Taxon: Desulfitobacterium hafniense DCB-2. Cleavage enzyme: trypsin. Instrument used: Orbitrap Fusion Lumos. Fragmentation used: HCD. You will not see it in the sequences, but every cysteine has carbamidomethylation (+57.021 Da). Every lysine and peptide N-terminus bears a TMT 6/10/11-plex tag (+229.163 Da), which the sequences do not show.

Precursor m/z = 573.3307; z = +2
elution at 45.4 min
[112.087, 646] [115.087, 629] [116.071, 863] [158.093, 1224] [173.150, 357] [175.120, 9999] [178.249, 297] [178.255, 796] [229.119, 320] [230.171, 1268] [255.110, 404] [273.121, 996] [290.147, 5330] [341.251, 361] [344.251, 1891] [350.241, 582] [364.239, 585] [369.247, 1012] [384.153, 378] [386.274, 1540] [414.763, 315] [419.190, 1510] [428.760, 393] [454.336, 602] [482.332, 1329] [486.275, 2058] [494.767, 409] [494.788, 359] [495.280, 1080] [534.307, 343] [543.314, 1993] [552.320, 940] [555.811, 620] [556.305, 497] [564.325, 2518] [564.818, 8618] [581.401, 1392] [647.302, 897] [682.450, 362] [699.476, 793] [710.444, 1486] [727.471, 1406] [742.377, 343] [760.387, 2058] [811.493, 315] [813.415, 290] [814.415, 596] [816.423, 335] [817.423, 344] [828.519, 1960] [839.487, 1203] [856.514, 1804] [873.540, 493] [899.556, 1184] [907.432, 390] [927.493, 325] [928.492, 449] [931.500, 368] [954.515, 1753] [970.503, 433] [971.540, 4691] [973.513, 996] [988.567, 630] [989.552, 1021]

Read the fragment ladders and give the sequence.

Precursor at m/z 573.3307 and 2+, hence neutral mass 1144.647 Da.

y series read C-terminus first; origin at water plus a proton (19.018):
y1 175.120: +156.102 = R
y2 290.147: +115.027 = D
y3 419.190: +129.043 = E
y5 647.302: +228.112 = a gap, perhaps D + L/I, or E + V, or M + P
y6 760.387: +113.085 = L/I
From: last y ion; to: whole peptide (MH+); difference: 385.27 = R with the terminal +229.16

b series (read from the N-terminus; start 1.007, a proton):
b1 386.274: +385.267 = R with the terminal +229.16
b ion 727.471: +341.197 = a gap, left open
b ion 856.514: +129.043 = E
b ion 971.540: +115.026 = D
MH+ less water exceeds the last b ion by 156.10, corresponding to R

Result: RL{228.112}EDR, incomplete where a mass is shown. Any L could be I.

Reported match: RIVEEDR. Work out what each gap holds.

- VE: calculated 228.111, observed 228.112
Whole peptide: calculated 1144.640 Da, measured 1144.647.

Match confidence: 95%
Peaks accounted for: 112.09: imm. R-NH3, 158.09: y1-NH3+, 175.12: y1+, 229.12: int VE, 230.17: whole tag, 273.12: y2-NH3+, 290.15: y2+, 364.24: b4++, 386.27: b1+, 419.19: y3+, 428.76: b5++, 482.33: b2-NH3+, 486.28: b6++, 564.33: precursor-H2O++, 564.82: precursor-NH3++, 581.40: b3-NH3+, 647.30: y5+, 699.48: a4+, 710.44: b4-NH3+, 727.47: b4+, 742.38: y6-H2O+, 760.39: y6+, 828.52: a5+, 839.49: b5-NH3+, 856.51: b5+, 954.52: b6-NH3+, 971.54: b6+